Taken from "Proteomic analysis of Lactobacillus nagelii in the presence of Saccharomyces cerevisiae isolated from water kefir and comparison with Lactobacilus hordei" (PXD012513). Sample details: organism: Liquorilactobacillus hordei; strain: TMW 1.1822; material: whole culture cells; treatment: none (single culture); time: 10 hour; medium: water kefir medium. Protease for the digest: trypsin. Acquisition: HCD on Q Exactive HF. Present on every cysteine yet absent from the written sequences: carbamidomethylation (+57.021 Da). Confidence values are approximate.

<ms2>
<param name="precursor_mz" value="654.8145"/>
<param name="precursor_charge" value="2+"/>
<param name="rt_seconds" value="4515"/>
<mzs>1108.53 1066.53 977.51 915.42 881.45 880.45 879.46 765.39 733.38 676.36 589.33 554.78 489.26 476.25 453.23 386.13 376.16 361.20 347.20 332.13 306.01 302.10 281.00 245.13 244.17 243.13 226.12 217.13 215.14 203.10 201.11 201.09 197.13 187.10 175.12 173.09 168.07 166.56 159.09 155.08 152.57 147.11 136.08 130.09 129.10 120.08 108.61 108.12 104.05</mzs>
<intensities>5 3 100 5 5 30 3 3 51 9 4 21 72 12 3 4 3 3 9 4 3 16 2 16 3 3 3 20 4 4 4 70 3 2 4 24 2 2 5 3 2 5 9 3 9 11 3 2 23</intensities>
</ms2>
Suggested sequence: AEMPFGSIEATR
Assignment confidence: 99%
Modifications: none
Chemical formula: C56H89N15O19S
Calculated monoisotopic mass: 1307.6180 Da
Precursor mass error: -2.7 ppm
Share of listed intensity explained: 81%
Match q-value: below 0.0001
Protein: Nitroreductase (BSQ49_00535, A0A3Q8CAT6)
Observed mass: 1307.614 Da
Residues whose order the peaks leave open: A1-E2, A10-T11
Peak annotations: 977.51 [y9]; 489.26 [y9(2+)]; 201.09 [b2]; 733.38 [y7]; 880.45 [y8]; 173.09 [a2]; 104.05 [imm(M)]; 554.78 [y10(2+)]; 217.13 [int PF-CO]; 245.13 [int PF]; 476.25 [y4]; 120.08 [imm(F)]; 676.36 [y6]; 347.20 [y3]; 1108.53 [y10]; 175.12 [y1]; 589.33 [y5]; 215.14 [int IE-CO]; 332.13 [b3]; 243.13 [int IE]